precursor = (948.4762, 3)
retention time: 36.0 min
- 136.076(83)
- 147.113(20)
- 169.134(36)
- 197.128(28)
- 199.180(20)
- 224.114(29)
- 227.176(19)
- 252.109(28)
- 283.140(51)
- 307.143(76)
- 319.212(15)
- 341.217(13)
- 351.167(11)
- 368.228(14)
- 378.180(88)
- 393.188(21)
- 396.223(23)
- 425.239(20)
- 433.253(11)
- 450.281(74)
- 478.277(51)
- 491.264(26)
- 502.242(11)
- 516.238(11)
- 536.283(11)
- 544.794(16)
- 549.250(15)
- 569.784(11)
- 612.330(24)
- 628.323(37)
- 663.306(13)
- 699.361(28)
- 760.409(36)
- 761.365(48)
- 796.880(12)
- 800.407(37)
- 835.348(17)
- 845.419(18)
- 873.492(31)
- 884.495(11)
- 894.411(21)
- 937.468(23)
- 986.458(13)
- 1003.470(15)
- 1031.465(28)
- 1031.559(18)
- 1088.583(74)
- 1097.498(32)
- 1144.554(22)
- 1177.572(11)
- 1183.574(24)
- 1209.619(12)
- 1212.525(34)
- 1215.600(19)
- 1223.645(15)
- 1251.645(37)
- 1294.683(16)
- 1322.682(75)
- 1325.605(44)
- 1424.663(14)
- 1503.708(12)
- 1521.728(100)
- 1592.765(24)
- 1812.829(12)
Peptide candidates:
  ILNHPGQISAGYAPVLDC[Carbamidomethyl]HTAHIAC[Carbamidomethyl]K - confident
Mods: carbamidomethylation on C18 and carbamidomethylation on C25
Elemental formula: C124H195N37O36S2
Bonds covered: 21 of 25
Protein's organism: Homo sapiens
Measured neutral mass: 2842.407 Da
Order not fixed by the main ion series: P5-Q7, S9-A10
Peak annotations: 136.076 [immonium Y] | 147.113 [y1] | 169.134 [internal PV-CO] | 197.128 [internal PV] | 199.180 [a2] | 224.114 [internal NH-CO] | 227.176 [b2] | 252.109 [internal NH] | 283.140 [internal PGQ] | 307.143 [y2] | 341.217 [b3] | 378.180 [y3] | 396.223 [internal PGQI] | 425.239 [internal PVLD] | 450.281 [a4] | 478.277 [b4] | 491.264 [y4] | 536.283 [b11-NH3²⁺] | 544.794 [b11²⁺] | 549.250 [y9²⁺] | 628.323 [y5] | 663.306 [y11²⁺] | 699.361 [y6] | 760.409 [b7] | 761.365 [y13²⁺] | 796.880 [y14²⁺] | 800.407 [y7] | 873.492 [b8] | 937.468 [y8] | 1031.559 [b10] | 1088.583 [b11] | 1097.498 [y9] | 1183.574 [y22²⁺] | 1212.525 [y10] | 1223.645 [a12] | 1251.645 [b12] | 1294.683 [a13] | 1322.682 [b13] | 1325.605 [y11] | 1424.663 [y12] | 1503.708 [y13-H2O] | 1521.728 [y13] | 1592.765 [y14]

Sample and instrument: This one is from Homo sapiens. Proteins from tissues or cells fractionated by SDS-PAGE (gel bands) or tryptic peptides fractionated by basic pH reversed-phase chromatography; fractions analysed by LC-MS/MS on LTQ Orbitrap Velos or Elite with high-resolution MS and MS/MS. Sample details: clinical group: histologically normal; time: fetal; material: testis; extract: basic reversed-phase peptide fractionation; method: basic reversed-phase fractionation, LTQ Orbitrap Elite; fraction: 19. Precursor fragmentation: HCD.